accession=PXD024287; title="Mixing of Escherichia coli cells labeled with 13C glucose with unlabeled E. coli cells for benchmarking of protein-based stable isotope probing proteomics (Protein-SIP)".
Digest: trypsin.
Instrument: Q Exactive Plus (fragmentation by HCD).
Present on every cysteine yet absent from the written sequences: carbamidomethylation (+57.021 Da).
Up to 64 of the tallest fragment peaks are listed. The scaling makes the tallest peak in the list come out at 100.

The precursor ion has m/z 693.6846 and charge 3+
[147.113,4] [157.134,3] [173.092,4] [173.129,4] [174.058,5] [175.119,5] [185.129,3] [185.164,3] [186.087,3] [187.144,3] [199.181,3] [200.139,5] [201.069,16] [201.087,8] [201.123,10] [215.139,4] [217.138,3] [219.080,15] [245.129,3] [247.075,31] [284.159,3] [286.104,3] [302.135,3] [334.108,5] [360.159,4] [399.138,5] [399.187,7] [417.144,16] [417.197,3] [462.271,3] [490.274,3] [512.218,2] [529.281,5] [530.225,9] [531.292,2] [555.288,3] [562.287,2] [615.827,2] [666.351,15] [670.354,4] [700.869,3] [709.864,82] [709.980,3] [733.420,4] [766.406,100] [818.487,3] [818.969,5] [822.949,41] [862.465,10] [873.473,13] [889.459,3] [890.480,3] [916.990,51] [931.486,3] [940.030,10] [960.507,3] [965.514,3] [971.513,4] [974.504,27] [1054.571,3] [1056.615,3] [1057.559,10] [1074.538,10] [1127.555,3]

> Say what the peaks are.
175.119 is y1 +R; 462.271 is y4 +SLS; 733.420 is y7 +GTL; 862.465 is y8 +E; 1074.538 is y10 +PD; 615.827 is y11++ +R; 666.351 is y12++ +T; 709.864 is y13++ +S; 766.406 is y14++ +I; 822.949 is y15++ +L; 873.473 is y16++ +T; 916.990 is y17++ +S; 974.504 is y18++ +D; 247.075 is b2 +MD; 334.108 is b3 +S; 417.144 is b4-H2O; 530.225 is b5-H2O; 219.080 is a2; 173.129 is int IS-CO; 187.144 is int TL-CO; 201.123 is int IS; 215.139 is int TL; 417.197 is int DSTL

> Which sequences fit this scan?
MDSTLISTRPDEGTLSLSR 0.99